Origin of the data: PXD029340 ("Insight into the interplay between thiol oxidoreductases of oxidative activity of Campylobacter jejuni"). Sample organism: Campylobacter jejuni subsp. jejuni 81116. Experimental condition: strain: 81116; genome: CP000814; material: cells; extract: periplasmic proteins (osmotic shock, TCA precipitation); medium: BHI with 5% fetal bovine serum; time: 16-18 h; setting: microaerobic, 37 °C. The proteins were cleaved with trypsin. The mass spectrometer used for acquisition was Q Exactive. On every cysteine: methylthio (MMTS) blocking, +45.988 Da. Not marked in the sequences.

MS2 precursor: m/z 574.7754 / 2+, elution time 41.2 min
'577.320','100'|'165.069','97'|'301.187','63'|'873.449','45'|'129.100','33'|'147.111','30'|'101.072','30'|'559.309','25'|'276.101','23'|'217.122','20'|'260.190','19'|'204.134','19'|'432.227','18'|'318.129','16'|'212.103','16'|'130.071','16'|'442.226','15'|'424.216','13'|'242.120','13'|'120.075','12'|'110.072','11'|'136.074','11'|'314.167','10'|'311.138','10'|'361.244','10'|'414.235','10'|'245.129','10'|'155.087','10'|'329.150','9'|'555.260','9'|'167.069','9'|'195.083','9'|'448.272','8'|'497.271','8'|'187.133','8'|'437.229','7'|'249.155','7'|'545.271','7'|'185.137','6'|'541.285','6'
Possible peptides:
#1 M[Oxidation]QPGSSIMPGK [0.99]
Modifications: oxidation on M1 | Molecular formula: C47H81N13O16S2 | Precursor error: -0.3 ppm | Measured neutral mass: 1147.536 Da
Labelled peaks: y1 147.111, y2 204.134, y3 301.187, y4 432.227, y9 873.449, y9^2 437.229, b2 276.101, b2-64 212.103, Q immonium 101.072